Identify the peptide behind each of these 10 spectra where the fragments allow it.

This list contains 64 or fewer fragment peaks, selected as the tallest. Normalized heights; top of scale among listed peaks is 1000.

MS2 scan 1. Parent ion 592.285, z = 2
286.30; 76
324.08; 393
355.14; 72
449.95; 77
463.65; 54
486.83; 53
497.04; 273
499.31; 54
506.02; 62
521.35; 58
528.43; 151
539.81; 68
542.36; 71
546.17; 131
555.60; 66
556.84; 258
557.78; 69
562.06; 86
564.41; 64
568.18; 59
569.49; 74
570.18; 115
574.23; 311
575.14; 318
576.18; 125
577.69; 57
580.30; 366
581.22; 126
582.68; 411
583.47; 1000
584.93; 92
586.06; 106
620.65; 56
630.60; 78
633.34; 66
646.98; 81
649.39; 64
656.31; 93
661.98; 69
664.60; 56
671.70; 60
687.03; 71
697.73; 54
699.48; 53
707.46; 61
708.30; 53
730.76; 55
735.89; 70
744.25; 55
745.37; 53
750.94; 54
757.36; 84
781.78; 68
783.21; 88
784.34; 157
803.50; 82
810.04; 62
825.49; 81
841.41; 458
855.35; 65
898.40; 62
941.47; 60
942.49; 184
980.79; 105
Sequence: GALTGGYYDTR(+10.01) [99%]
Modifications: a heavy SILAC label on R11 | Intensity explained: 29% | Protein match: Structural maintenance of chromosomes protein 3 (Smc3, Q9CW03)
Peaks accounted for: 583.47 is precursor-H2O++, 841.41 is y7, 942.49 is y8, 784.34 is y6, 528.43 is y9++, 546.17 is y4-H2O, 783.21 is b8, 286.30 is y2, 564.41 is y4, 898.40 is b9

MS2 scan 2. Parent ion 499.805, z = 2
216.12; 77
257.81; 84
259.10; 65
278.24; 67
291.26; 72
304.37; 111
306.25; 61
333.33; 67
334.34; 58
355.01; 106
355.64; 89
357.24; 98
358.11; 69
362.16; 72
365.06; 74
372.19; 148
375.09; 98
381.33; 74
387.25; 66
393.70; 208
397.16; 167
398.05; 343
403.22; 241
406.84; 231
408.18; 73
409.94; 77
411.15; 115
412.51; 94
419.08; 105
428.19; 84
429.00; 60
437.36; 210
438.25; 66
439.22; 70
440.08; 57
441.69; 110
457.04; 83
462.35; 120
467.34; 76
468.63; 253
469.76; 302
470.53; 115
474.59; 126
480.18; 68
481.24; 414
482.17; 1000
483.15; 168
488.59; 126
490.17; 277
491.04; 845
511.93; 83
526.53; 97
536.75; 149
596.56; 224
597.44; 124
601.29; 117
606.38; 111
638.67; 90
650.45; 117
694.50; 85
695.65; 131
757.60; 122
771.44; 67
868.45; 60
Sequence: FGVVVVGVGR(+10.01) [30%]
Peaks accounted for: 491.04 is precursor-H2O++, 398.05 is y8++ or y4, 403.22 is b4, 596.56 is y6, 695.65 is y7, 757.60 is b8, 601.29 is b6, 304.37 is b3, 381.33 is y4-NH3

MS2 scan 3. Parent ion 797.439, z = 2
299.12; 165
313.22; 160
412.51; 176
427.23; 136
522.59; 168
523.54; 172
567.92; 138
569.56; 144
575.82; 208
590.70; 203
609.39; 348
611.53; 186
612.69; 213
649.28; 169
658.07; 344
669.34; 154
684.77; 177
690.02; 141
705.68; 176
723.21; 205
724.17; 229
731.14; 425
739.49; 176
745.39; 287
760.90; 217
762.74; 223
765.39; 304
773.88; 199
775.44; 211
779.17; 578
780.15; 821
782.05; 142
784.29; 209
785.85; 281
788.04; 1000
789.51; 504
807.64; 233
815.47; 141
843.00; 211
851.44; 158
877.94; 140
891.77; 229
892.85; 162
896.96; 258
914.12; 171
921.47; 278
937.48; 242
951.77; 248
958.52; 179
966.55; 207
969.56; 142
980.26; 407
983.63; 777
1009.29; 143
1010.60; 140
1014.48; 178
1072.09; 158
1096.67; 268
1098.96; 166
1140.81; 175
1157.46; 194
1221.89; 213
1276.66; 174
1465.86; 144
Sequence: ALQGQISSQQVAVEK(+8.01) [70%] / ALQNALSRAGSHGRR [10%]
Peaks accounted for (top candidate): 788.04 is precursor-H2O++, 983.63 is y9, 1096.67 is y10, 611.53 is b6, 705.68 is y13++, 1140.81 is b11, 313.22 is b3

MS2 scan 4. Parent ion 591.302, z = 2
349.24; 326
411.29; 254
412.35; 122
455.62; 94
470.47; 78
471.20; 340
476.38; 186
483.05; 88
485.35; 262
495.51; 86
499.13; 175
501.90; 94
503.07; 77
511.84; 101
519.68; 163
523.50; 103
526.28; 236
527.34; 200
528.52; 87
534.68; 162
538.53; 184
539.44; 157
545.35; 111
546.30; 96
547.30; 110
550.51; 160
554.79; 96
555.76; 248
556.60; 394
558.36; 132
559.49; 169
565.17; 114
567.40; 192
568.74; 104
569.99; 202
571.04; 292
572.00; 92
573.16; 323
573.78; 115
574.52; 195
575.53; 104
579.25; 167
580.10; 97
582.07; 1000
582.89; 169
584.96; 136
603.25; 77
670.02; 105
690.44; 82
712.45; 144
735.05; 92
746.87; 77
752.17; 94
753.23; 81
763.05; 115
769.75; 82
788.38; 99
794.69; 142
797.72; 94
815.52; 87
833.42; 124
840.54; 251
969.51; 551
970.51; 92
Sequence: IVEQDTM(+15.99)PPK(+8.01) [99%]
Modifications: oxidation on M7 and a heavy SILAC label on K10 | Intensity explained: 26%
Peaks accounted for: 582.07 is precursor-H2O++, 969.51 is y8, 349.24 is y3, 840.54 is y7, 567.40 is b5-H2O, 712.45 is y6, 833.42 is b7, 970.51 is y8 iso1, 470.47 is b4

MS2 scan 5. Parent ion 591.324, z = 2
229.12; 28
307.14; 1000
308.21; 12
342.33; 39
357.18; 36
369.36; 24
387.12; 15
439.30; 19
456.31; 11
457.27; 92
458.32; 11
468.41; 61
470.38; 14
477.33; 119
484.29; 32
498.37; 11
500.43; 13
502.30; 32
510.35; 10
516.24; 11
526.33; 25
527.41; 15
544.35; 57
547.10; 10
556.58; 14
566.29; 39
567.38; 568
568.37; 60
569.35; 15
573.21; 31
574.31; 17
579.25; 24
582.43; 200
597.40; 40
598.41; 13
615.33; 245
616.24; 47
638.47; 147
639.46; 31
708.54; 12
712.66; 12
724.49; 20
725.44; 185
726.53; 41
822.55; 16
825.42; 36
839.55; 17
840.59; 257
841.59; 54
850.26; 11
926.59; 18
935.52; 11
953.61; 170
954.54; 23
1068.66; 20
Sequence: LDIDSAPITAR(+10.01) [99%]
Modifications: a heavy SILAC label on R11 | Intensity explained: 64% | Protein match: Pyruvate kinase PKM (Pkm, P52480)
Peaks accounted for: 567.38 is y5, 840.59 is y8, 615.33 is b6, 582.43 is precursor-H2O++, 725.44 is y7, 953.61 is y9, 638.47 is y6, 477.33 is y9++, 457.27 is b4, 468.41 is y9-H2O++, 568.37 is y5 iso1, 544.35 is b5, 841.59 is y8 iso1, 616.24 is b6 iso1, 726.53 is y7 iso1, 597.40 is b6-H2O, 342.33 is b3, 357.18 is y3, 825.42 is b8, 639.46 is y6 iso1, 229.12 is b2, 526.33 is b5-H2O, 954.54 is y9 iso1, 1068.66 is y10, 598.41 is b6-H2O iso1, 458.32 is b4 iso1

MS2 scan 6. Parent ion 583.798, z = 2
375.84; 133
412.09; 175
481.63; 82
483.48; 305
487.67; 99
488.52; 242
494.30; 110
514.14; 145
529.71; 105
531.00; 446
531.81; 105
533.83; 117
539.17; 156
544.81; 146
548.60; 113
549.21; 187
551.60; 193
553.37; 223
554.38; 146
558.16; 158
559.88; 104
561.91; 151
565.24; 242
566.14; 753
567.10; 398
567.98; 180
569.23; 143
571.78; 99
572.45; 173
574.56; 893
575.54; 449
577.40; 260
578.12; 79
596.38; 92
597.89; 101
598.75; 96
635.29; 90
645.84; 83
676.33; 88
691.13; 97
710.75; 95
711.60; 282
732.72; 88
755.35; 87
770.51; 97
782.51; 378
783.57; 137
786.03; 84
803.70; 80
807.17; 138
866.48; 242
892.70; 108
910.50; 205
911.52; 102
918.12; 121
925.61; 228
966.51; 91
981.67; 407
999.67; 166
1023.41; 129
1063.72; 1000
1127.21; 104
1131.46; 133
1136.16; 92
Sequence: GQAQADLAQEK(+8.01) [99%]
Modifications: a heavy SILAC label on K11 | Intensity explained: 27% | Protein match: Nuclear mitotic apparatus protein 1 (Numa1, E9Q7G0)
Peaks accounted for: 574.56 is precursor-H2O++, 981.67 is y9, 782.51 is y7, 483.48 is y4, 711.60 is y6, 866.48 is b9-NH3, 553.37 is b6-H2O, 910.50 is y8, 783.57 is y7 iso1, 911.52 is y8 iso1, 596.38 is y5, 755.35 is b8

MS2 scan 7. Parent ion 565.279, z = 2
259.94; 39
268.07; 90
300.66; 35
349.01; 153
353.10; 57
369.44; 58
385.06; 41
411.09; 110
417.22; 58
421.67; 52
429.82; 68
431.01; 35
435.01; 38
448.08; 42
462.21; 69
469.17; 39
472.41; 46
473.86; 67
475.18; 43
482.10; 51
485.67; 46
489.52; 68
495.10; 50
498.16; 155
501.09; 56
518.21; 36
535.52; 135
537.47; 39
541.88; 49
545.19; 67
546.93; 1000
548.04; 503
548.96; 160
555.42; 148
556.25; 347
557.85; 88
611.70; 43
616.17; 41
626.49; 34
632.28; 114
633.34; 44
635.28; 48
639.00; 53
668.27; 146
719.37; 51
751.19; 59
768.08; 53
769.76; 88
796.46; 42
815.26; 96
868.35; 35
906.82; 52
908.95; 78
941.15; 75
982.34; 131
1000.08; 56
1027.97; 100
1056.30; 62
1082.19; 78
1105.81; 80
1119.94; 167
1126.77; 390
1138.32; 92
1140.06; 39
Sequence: ADFQGISPER(+10.01) [85%]
Modifications: a heavy SILAC label on R10 | Intensity explained: 17% | Protein match: Dolichyl-diphosphooligosaccharide--protein glycosyltransferase subunit DAD1 (Dad1, P61804)
Peaks accounted for: 556.25 is precursor-H2O++, 498.16 is y4, 668.27 is y6, 632.28 is b6, 411.09 is y3, 462.21 is b4, 501.09 is b5-H2O, 719.37 is b7, 633.34 is b6 iso1, 796.46 is y7

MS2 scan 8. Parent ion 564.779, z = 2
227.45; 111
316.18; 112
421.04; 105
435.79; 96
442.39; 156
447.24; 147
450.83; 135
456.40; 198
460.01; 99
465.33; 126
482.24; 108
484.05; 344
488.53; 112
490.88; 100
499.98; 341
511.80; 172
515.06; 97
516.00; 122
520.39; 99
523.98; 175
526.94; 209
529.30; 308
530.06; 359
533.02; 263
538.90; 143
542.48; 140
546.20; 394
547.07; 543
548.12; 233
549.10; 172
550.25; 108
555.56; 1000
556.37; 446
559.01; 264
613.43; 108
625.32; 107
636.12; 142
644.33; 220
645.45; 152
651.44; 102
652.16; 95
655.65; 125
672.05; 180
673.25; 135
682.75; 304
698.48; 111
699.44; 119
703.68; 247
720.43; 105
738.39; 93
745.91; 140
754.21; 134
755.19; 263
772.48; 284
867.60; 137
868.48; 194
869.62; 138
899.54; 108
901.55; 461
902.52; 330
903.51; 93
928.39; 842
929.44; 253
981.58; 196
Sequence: SIDDEITEAK(+8.01) [95%]
Modifications: a heavy SILAC label on K10 | Intensity explained: 19% | Protein match: 5'-AMP-activated protein kinase catalytic subunit alpha-1 (Prkaa1, Q5EG47)
Peaks accounted for: 555.56 is precursor-H2O++, 928.39 is y8, 929.44 is y8 iso1, 456.40 is y4, 316.18 is b3, 698.48 is y6

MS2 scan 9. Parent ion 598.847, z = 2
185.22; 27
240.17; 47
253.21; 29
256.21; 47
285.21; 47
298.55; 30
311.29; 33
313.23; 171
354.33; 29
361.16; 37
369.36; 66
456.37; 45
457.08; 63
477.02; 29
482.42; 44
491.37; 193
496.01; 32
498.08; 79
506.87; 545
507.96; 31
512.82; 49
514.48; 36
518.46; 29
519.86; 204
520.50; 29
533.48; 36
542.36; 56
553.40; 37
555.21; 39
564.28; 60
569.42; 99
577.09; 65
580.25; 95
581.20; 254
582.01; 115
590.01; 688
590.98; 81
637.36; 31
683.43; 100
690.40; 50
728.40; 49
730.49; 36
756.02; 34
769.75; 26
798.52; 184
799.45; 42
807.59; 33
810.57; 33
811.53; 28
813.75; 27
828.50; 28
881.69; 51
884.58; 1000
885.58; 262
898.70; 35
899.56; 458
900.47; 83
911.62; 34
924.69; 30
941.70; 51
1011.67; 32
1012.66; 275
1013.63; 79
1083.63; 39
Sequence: IALTDNSLIAR(+10.01) [99%]
Modifications: a heavy SILAC label on R11 | Intensity explained: 43% | Protein match: Large ribosomal subunit protein uL30 (Rpl7, P14148)
Peaks accounted for: 590.01 is precursor-H2O++, 506.87 is y9++, 899.56 is y8, 1012.66 is y9 or b10, 798.52 is y7, 683.43 is y6, 569.42 is y5, 900.47 is y8 iso1, 369.36 is y3, 542.36 is y10++, 941.70 is b9, 256.21 is y2, 482.42 is y4, 799.45 is y7 iso1, 1083.63 is y10, 514.48 is b5, 810.57 is b8-H2O, 828.50 is b8

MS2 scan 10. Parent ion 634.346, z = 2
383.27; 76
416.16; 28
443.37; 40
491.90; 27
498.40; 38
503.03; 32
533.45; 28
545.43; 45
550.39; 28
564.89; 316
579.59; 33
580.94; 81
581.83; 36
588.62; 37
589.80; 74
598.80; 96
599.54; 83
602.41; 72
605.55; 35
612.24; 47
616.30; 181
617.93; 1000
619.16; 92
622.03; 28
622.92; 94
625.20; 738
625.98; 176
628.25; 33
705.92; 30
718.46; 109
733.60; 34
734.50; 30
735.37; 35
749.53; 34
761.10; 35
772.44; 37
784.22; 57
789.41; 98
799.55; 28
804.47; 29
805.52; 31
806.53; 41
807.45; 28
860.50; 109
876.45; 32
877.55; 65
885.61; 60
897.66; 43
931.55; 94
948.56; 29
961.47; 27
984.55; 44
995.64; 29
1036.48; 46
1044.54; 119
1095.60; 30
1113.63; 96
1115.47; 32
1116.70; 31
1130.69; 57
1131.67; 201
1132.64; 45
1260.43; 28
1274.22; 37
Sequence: K(+8.01)SLAAAGYDVEK(+8.01) [99%]
Modifications: a heavy SILAC label on K1 and a heavy SILAC label on K12 | Intensity explained: 35% | Protein match: Histone H1.1 (H1-1, P43275)
Peaks accounted for: 625.20 is precursor-H2O++, 1131.67 is y11, 1044.54 is y10, 718.46 is y6, 860.50 is y8, 789.41 is y7, 1113.63 is b11, 931.55 is y9, 383.27 is y3, 885.61 is b9, 1132.64 is y11 iso1, 984.55 is b10, 498.40 is y4, 772.44 is y7-NH3, 1095.60 is b11-H2O, 533.45 is b6-NH3, 550.39 is b6

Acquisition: organism=Mus musculus. Streptavidin-aptamer tagged RNA bait on streptavidin beads, incubated with SILAC MIN6 lysate (heavy: Pax6os1; light: Slc16a1 3' UTR control), biotin elution; Orbitrap Fusion LC-MS/MS. Conditions of this sample: strain: MIN6; material: cell lysate; treatment: RNA pull-down; bait: Pax6os1 (heavy) mixed with Slc16a1 3' UTR control (light). Protease used: trypsin. Fragment spectra were generated by CID and measured on Orbitrap Fusion. Fragment m/z values are accurate only to about 0.5.